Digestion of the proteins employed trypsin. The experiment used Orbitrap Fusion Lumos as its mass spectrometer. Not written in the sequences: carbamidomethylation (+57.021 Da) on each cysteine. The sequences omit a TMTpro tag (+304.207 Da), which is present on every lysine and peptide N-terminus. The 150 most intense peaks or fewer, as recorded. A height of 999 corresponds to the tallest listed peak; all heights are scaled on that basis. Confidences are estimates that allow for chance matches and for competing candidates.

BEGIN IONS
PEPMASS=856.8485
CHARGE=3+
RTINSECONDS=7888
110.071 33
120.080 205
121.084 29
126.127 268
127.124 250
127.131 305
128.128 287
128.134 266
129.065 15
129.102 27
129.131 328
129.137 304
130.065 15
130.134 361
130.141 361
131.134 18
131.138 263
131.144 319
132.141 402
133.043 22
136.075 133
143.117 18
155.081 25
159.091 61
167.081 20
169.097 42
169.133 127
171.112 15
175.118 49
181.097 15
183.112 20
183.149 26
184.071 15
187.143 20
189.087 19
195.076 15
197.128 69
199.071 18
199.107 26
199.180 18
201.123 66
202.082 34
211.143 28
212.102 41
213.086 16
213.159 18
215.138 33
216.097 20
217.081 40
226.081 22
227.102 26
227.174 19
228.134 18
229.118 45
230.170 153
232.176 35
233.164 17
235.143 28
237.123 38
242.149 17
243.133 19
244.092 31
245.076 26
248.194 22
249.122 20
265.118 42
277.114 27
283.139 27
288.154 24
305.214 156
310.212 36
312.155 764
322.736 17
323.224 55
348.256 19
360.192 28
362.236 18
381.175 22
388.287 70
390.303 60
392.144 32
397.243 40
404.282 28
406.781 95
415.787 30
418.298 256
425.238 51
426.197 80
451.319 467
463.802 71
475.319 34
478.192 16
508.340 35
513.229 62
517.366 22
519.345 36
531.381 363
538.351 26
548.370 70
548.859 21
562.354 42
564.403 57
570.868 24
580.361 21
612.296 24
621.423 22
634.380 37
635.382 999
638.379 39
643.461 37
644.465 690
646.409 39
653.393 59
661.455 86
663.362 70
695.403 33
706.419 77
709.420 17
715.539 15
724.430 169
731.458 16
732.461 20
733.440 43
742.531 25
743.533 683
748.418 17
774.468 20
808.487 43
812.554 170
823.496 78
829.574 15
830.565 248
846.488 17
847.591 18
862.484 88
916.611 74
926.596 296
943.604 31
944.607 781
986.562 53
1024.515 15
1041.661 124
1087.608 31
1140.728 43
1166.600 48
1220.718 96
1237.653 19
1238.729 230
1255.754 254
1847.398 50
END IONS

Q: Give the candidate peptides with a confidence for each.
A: LLIVSNPVDILTYVAW[Oxidation]K, probability 90%

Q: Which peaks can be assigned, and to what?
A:
- 635.38: y2-H2O
- 944.61: b6
- 312.16: internal-PVD
- 644.47: b3
- 743.53: b4
- 451.32: y1
- 132.14: tag reporter
- 531.38: b2
- 130.13: tag reporter
- 130.14: tag reporter
- 129.13: tag reporter
- 131.14: tag reporter
- 127.13: tag reporter
- 129.14: tag reporter
- 926.60: b6-H2O
- 128.13: tag reporter
- 126.13: tag reporter
- 128.13: tag reporter
- 131.14: tag reporter
- 418.30: b1
- 1255.75: b9
- 127.12: tag reporter
- 830.57: b5
- 1238.73: b9-NH3
- 812.55: b5-H2O
- 724.43: y3
- 305.21: intact tag
- 136.08: Imm-Y
- 169.13: internal-PV-CO
- 1041.66: b7
- 426.20: internal-NPVD
- 823.50: y4
- 706.42: y3-H2O
- 916.61: a6
- 197.13: internal-PV
- 201.12: internal-DI-CO
- 159.09: Imm-W
- 390.30: a1
- 653.39: y2
- 986.56: y5
- 425.24: internal-PVDI
- 229.12: internal-DI
- 1140.73: b8
- 265.12: internal-TY
- 212.10: internal-NP
- 237.12: internal-TY-CO
- 202.08: internal-SN
- 215.14: internal-LT
- 1087.61: y6
- 187.14: internal-LT-CO
- 227.17: internal-LI
- 213.16: internal-IV
- 199.18: internal-LI-CO
- 131.13: tag reporter
- 143.12: internal-VA-CO
- 715.54: a4
- 184.07: internal-SN-H2O
- 171.11: internal-VA

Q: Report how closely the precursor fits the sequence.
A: Theoretical m/z 856.8481; mass error +0.5 ppm.

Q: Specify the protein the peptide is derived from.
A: L-lactate dehydrogenase A chain (Ldha, P06151), residues 133 to 149.

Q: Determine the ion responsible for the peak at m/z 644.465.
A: Ion: b3. m/z: 644.465. Corresponds to the first 3 residues (LLI), charge 1+.